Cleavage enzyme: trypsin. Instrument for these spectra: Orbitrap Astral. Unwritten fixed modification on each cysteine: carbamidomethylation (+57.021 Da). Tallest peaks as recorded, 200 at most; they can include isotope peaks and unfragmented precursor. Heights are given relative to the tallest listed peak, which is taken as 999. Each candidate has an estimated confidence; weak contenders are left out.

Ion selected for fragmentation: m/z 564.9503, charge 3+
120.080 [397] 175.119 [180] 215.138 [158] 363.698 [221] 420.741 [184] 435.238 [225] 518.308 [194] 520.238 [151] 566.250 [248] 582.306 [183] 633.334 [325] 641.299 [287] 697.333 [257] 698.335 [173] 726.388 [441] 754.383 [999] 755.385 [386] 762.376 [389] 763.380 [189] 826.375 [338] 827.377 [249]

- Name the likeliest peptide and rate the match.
  #1 AGDRGPSLLEDFIM(+15.99)R (99%)

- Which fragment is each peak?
  y1 175.12 | y3 435.24 | y4 582.31 | y5 697.33 | y6 826.38 | b7 641.30 | b8 754.38 | y4-CH4SO 518.31 | y5-CH4SO 633.33 | y6-CH4SO 762.38 | a8 726.39 | immonium F 120.08 | y5 M+1 698.34 | b8 M+1 755.39 | y6-CH4SO M+1 763.38 | y6 M+1 827.38

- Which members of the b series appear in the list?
  b7 and b8.

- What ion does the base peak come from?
  The peak at m/z 754.383 is b8: the first 8 residues (AGDRGPSL), charge 1+.